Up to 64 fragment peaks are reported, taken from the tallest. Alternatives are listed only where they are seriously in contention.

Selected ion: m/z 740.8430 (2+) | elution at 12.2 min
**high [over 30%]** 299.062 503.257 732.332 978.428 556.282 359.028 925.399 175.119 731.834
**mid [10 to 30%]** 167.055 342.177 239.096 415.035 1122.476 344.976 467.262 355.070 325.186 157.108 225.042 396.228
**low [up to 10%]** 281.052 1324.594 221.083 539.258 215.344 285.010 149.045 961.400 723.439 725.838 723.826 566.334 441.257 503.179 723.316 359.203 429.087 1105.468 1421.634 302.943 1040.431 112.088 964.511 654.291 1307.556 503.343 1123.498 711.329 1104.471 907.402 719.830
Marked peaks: 503.257 (y5), 732.332 (precursor-NH3++), 978.428 (b9), 556.282 (b5), 925.399 (y9), 175.119 (y1), 731.834 (precursor-H2O++), 342.177 (y3-NH3), 1122.476 (b11), 157.108 (y1-H2O), 1324.594 (y13), 539.258 (b5-NH3), 961.400 (b9-NH3), 441.257 (b4), 359.203 (y3), 1105.468 (b11-NH3), 1040.431 (y10), 112.088 (Imm-R-NH3), 1307.556 (y13-NH3), 1104.471 (b11-H2O), 907.402 (y9-H2O)
Suggested sequence: RGQVDGSYDGSPSR
Confidence: very likely, 90%
Modifications: none
Formula: C59H93N21O24
Calculated monoisotopic mass: 1479.6702 Da
Precursor error: +0.8 ppm
Backbone bonds with an ion: 6 of 13
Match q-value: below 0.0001
Protein: Uncharacterized protein (FRAAL4357, Q0RHM7)
Position in protein: 210-223

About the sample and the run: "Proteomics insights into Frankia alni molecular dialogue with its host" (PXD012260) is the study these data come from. The sample originates from Frankia alni ACN14a. Sample conditions: strain: ACN14a. enzyme=trypsin. Acquisition instrument: Q Exactive.